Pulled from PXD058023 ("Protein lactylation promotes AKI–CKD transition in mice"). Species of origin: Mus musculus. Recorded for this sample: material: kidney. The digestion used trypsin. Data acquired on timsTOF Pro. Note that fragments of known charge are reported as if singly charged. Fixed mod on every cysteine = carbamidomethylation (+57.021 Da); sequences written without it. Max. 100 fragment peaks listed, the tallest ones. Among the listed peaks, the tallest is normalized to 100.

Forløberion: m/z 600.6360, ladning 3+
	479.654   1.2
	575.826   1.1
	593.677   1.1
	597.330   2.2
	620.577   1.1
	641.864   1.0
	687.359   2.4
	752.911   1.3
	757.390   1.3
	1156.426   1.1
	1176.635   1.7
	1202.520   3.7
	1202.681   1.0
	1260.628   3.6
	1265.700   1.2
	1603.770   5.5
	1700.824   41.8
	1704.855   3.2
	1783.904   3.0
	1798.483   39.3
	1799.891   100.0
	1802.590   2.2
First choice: VPDDIYK(hib)THLENNR, probability 35%
Ions assigned:
  687.359 y10++
  1260.628 y9
  1603.770 y12
  1700.824 y13
  1799.891 prec